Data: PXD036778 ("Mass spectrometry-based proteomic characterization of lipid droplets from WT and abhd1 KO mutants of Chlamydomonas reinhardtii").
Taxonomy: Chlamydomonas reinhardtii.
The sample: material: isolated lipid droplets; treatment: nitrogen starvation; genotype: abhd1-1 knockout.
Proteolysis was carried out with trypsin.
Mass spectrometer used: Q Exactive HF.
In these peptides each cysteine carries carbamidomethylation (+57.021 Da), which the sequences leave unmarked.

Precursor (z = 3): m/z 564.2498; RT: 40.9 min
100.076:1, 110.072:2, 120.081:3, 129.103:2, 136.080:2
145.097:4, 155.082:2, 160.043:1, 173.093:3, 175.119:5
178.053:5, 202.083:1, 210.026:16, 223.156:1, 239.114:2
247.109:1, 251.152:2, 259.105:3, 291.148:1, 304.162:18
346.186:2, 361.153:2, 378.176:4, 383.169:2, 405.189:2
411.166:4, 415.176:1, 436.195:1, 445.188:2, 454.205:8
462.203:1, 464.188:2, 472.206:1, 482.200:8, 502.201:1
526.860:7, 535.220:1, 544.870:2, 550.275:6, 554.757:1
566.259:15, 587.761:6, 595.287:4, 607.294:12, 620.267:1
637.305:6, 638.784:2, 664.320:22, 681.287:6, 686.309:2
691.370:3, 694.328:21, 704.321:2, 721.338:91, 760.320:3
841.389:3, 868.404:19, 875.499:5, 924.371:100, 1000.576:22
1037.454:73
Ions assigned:
y1: 175.119
y2: 304.162
y4: 566.259
y5: 681.287
y8: 924.371
y9: 1037.454
y10++: 587.761
b2: 173.093
b2-H2O: 155.082
a2: 145.097
int(HL-CO): 223.156
int(TH): 239.114
int(HL): 251.152
int(GDTH): 411.166
imm(H): 110.072
imm(F): 120.081
ID: ATAGDTHLGGEDFDER
P(correct): 99%
Mods: none
Chemical formula: C69H103N21O29
Calculated mass: 1689.7231 Da
Mass error: +2.7 ppm
Share of listed intensity explained: 44%
Backbone bonds with an ion: 8 of 15
Observed mass: 1689.728 Da